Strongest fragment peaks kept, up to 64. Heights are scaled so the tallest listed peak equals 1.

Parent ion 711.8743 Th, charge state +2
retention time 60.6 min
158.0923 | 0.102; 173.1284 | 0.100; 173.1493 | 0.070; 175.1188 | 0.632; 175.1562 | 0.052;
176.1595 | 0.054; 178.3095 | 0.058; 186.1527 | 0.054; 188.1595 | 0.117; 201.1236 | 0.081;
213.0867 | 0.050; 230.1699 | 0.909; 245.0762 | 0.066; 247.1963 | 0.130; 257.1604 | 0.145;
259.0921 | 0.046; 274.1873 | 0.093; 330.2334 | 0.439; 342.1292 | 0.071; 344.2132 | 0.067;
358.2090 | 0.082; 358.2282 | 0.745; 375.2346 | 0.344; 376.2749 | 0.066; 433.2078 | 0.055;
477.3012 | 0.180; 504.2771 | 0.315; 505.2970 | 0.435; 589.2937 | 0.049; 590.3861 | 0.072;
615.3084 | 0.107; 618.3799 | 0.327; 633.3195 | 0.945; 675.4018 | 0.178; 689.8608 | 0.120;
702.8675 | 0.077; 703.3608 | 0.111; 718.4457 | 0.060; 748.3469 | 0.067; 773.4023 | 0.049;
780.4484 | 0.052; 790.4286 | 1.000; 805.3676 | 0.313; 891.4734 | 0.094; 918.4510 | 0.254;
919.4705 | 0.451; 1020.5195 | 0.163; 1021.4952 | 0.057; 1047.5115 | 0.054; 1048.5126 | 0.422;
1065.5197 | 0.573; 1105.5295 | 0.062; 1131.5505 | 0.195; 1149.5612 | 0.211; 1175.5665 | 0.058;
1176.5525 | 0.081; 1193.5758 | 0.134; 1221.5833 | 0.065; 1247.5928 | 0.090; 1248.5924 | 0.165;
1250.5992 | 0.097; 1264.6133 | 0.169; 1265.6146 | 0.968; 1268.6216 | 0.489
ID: [TMT6plex]-QFLGDEETVR, firm, 99%
Mods: a TMT 6/10/11-plex tag on the N-terminus; Precursor error: -0.9 ppm; Bonds covered: 9 of 9; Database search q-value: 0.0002; From protein: Phosphoglycerate mutase 1 (Pgam1, Q9DBJ1); Species: Mus musculus; Cleavage: one end was not made by the enzyme; Residues whose order the peaks leave open: none
Explained peaks:
158.0923 | 0.102 "y1-NH3"; 173.1284 | 0.100 "TV-CO internal"; 173.1493 | 0.070 "?"; 175.1188 | 0.632 "y1"; 175.1562 | 0.052 "?";
176.1595 | 0.054 "?"; 178.3095 | 0.058 "?"; 186.1527 | 0.054 "?"; 188.1595 | 0.117 "?"; 201.1236 | 0.081 "TV internal";
213.0867 | 0.050 "?"; 230.1699 | 0.909 "cleaved tag"; 245.0762 | 0.066 "DE internal"; 247.1963 | 0.130 "?"; 257.1604 | 0.145 "y2-NH3";
259.0921 | 0.046 "EE internal"; 274.1873 | 0.093 "y2"; 330.2334 | 0.439 "a1"; 342.1292 | 0.071 "?"; 344.2132 | 0.067 "?";
358.2090 | 0.082 "y3-NH3"; 358.2282 | 0.745 "b1"; 375.2346 | 0.344 "y3"; 376.2749 | 0.066 "?"; 433.2078 | 0.055 "FLGD internal";
477.3012 | 0.180 "a2"; 504.2771 | 0.315 "y4"; 505.2970 | 0.435 "b2"; 589.2937 | 0.049 "?"; 590.3861 | 0.072 "a3";
615.3084 | 0.107 "y5-H2O"; 618.3799 | 0.327 "b3"; 633.3195 | 0.945 "y5"; 675.4018 | 0.178 "b4"; 689.8608 | 0.120 "?";
702.8675 | 0.077 "parent-H2O++"; 703.3608 | 0.111 "parent-NH3++"; 718.4457 | 0.060 "?"; 748.3469 | 0.067 "y6"; 773.4023 | 0.049 "b5-NH3";
780.4484 | 0.052 "?"; 790.4286 | 1.000 "b5"; 805.3676 | 0.313 "y7"; 891.4734 | 0.094 "a6"; 918.4510 | 0.254 "y8";
919.4705 | 0.451 "b6"; 1020.5195 | 0.163 "a7"; 1021.4952 | 0.057 "?"; 1047.5115 | 0.054 "y9-H2O"; 1048.5126 | 0.422 "b7";
1065.5197 | 0.573 "y9"; 1105.5295 | 0.062 "?"; 1131.5505 | 0.195 "b8-H2O"; 1149.5612 | 0.211 "b8"; 1175.5665 | 0.058 "?";
1176.5525 | 0.081 "?"; 1193.5758 | 0.134 "?"; 1221.5833 | 0.065 "?"; 1247.5928 | 0.090 "?"; 1248.5924 | 0.165 "?";
1250.5992 | 0.097 "?"; 1264.6133 | 0.169 "?"; 1265.6146 | 0.968 "?"; 1268.6216 | 0.489 "?"

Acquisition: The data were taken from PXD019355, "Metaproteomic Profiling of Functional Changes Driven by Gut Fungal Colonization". Taxon: Mus musculus. Recorded for this sample: material: jejunal tissue. The proteins underwent trypsin digestion. Run on Orbitrap Fusion Lumos, fragmented with HCD.